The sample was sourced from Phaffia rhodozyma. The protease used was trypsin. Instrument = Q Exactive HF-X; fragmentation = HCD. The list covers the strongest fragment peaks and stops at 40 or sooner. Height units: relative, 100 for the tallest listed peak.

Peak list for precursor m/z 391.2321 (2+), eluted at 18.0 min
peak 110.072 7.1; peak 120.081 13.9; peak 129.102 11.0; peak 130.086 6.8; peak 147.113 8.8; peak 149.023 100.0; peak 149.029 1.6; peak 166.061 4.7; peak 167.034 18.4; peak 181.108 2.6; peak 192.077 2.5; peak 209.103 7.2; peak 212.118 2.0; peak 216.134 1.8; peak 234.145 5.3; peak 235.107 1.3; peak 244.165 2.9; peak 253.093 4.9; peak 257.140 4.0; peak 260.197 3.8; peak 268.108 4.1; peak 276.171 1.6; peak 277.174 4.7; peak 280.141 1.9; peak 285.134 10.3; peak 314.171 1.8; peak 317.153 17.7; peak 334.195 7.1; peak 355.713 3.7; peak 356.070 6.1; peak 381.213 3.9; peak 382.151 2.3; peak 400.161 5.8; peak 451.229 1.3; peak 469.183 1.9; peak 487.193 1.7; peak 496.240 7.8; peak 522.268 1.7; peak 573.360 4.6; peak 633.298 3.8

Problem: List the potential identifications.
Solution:
#1 AHALELK (0.99)

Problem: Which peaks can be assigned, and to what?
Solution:
| m/z | ion |
|---|---|
| 147.11 | y1 |
| 260.20 | y2 |
| 573.36 | y5 |
| 355.71 | y6(2+) |
| 209.10 | b2 |
| 280.14 | b3 |
| 522.27 | b5 |
| 129.10 | y1-H2O |
| 130.09 | y1-NH3 |
| 181.11 | a2 |
| 110.07 | imm H |